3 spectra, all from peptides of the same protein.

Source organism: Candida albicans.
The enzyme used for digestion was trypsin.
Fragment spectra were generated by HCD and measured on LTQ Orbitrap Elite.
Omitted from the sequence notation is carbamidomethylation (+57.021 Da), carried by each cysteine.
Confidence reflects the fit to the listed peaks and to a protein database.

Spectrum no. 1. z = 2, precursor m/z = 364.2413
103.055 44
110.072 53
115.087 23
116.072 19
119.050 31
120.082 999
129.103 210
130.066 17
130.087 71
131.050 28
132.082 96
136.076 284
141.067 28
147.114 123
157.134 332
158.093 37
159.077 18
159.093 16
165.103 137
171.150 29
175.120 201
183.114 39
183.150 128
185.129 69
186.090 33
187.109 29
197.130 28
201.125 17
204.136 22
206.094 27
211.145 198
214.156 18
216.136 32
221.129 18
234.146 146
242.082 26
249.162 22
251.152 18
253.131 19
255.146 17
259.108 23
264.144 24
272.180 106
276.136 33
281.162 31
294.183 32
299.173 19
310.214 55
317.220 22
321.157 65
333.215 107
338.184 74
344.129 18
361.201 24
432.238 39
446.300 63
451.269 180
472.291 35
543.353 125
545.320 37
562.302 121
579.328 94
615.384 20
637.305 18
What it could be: {"ALPLVSK": 0.99}
Annotated peaks:
y1: 147.114
y2: 234.146
y3: 333.215
y4: 446.300
y5: 543.353
y5^2: 272.180
b2: 185.129
y1-H2O: 129.103
y1-NH3: 130.087
y2-H2O: 216.136
a2: 157.134
int(PLV): 310.214

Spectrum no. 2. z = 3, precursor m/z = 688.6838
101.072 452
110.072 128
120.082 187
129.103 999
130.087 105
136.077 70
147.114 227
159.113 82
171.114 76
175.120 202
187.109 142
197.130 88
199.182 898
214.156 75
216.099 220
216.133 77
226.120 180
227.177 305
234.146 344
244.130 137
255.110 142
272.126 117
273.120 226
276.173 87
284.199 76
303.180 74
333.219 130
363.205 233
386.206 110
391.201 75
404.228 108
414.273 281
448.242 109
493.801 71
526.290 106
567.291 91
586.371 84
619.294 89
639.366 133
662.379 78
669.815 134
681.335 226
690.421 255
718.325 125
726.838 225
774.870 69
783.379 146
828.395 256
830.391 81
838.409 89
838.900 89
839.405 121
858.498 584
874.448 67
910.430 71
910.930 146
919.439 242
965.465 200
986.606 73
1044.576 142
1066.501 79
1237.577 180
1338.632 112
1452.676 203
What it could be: {"ILGSQINTGNTHFNYTQR": 0.99}
Annotated peaks:
y1: 175.120
y2: 303.180
y3: 404.228
y4: 567.291
y5: 681.335
y7: 965.465
y10: 1237.577
y10^2: 619.294
y11: 1338.632
y11^2: 669.815
y12: 1452.676
y12^2: 726.838
y13^2: 783.379
y16^2: 919.439
b2: 227.177
b3: 284.199
y12-NH3^2: 718.325
y13-NH3^2: 774.870
y14-H2O^2: 838.409
y14-NH3^2: 838.900
y16-H2O^2: 910.430
y16-NH3^2: 910.930
a2: 199.182
int(LG): 171.114
int(SQ): 216.099
int(GSQ-H2O): 255.110
int(GSQ): 273.120
int(LGSQ): 386.206
imm. Q: 101.072
imm. H: 110.072
imm. F: 120.082
imm. Y: 136.077
y14-NH3^2 M+1: 839.405

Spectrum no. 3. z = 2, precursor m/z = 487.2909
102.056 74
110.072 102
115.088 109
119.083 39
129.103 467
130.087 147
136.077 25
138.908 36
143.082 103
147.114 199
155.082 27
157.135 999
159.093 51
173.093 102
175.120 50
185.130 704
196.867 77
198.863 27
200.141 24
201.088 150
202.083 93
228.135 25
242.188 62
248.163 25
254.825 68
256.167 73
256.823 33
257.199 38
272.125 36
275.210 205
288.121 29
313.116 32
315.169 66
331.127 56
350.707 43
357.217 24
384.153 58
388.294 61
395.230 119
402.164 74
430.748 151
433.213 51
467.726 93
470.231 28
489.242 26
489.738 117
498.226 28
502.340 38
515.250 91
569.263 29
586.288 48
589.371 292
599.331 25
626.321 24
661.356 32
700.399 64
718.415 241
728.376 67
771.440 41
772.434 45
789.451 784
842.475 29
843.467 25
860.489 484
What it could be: {"LAAESNLKK": 0.99}
Annotated peaks:
y1: 147.114
y2: 275.210
y3: 388.294
y4: 502.340
y5: 589.371
y6: 718.415
y7: 789.451
y7^2: 395.230
y8: 860.489
y8^2: 430.748
b2: 185.130
b3: 256.167
b6: 586.288
y1-H2O: 129.103
y1-NH3: 130.087
y2-H2O: 257.199
y6-H2O: 700.399
y6-H2O^2: 350.707
y7-H2O: 771.440
y8-H2O: 842.475
y8-NH3: 843.467
b6-NH3: 569.263
a2: 157.135
int(AA-CO): 115.088
int(AA): 143.082
int(AE-CO): 173.093
int(NL-CO): 200.141
int(AE): 201.088
int(SN): 202.083
int(NL): 228.135
int(LK): 242.188
int(AAE): 272.125
int(AES): 288.121
int(ESN-H2O): 313.116
int(SNL): 315.169
int(ESN): 331.127
int(AESN): 402.164
imm. E: 102.056

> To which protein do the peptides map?
Aldehyde dehydrogenase (NAD(P)(+)) (ALD5, A0A1D8PGT5).

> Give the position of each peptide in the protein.
ALPLVSK (5-11), ILGSQINTGNTHFNYTQR (140-157), LAAESNLKK (256-264).

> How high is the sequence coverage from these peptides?
Out of 499 residues, 34; that is 7%.